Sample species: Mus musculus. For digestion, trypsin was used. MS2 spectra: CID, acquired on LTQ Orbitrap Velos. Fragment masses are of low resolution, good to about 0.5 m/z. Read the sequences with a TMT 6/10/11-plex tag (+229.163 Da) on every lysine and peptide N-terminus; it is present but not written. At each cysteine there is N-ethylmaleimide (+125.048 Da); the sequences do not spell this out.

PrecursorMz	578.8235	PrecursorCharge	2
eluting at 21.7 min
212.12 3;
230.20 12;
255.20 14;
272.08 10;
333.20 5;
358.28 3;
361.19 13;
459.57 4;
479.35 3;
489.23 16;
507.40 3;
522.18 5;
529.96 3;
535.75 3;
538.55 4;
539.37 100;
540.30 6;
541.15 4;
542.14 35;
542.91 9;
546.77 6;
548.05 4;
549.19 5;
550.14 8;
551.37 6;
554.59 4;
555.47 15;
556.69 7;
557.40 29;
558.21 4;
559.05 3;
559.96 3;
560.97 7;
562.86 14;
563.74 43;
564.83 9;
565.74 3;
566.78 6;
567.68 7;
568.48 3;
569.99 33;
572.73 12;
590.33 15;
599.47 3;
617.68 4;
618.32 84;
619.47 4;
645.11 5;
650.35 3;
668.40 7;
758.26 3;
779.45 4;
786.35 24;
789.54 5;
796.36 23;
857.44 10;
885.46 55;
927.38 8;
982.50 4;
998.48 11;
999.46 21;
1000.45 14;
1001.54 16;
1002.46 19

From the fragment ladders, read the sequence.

The 2+ precursor at m/z 578.8235 corresponds to a neutral mass of 1155.632 Da.

y ladder, starting at 19.018 for water plus a proton, read from the C-terminus:
y2 272.08: +253.06 = a gap (could be P + R, in either order)
y 539.37: +267.29 = an unread stretch
y 668.40: +129.03 = E
y 796.36: +127.96 = Q
Step from the last y ion to MH+: 360.28 = M with the terminal +229.16

b ions in order from the N-terminus, measured from a proton (1.007):
b1 361.19: +360.18 = M with the terminal +229.16
b2 489.23: +128.04 = Q
b3 618.32: +129.09 = E
b5 786.35: +168.03 = a gap (could be A + P, in either order)
b6 885.46: +99.11 = V
b7 982.50: +97.04 = P
Delta mass, final b ion to full peptide (MH+ minus water): 156.13 = R

Combined: MQE[gap 168.03]VPR. These steps give only the mass of each gap.

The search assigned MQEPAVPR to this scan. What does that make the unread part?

Gap 168.03 -> PA (168.090)
The peptide's calculated mass is 1155.627 Da.

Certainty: 99%
Fragment ions: 255.20 [y2-17]; 272.08 [y2]; 333.20 [a1]; 361.19 [b1]; 489.23 [b2]; 522.18 [y5-17]; 539.37 [y5]; 540.30 [y5 M+1]; 569.99 [prec-18^2+]; 590.33 [a3]; 618.32 [b3]; 619.47 [b3 M+1]; 650.35 [y6-18]; 668.40 [y6]; 779.45 [y7-17]; 786.35 [b5]; 796.36 [y7]; 857.44 [a6]; 885.46 [b6]; 982.50 [b7]